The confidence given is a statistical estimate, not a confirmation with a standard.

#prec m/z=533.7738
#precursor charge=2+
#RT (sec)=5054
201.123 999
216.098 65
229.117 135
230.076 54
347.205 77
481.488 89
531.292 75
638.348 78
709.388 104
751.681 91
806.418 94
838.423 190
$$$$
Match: DIEAYSQLK
Confidence: 90%
Runners-up: none in contention
Modified residues: none
Precursor error: -1.1 ppm
Intensity explained: 77%
Cleavages seen: 3 of 8
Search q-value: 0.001
Source protein: tRNA-cytidine(32) 2-sulfurtransferase (ttcA, Q9I4E6)
Protein positions: 188-196
Observed mass: 1065.533 Da
Residues the ladder does not order: D1-I2, Y5-K9
Fragment matches: {"201.123": "a2", "838.423": "y7", "229.117": "b2", "709.388": "y6", "638.348": "y5", "216.098": "internal-SQ"}

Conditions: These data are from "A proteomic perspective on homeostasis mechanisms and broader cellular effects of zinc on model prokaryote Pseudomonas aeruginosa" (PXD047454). Source species: Pseudomonas aeruginosa PAO1. Experimental condition: material: cells; medium: M9 minimal medium; time: 16 h (mid-log phase). Proteins were cut into peptides with trypsin. Instrument = Q Exactive.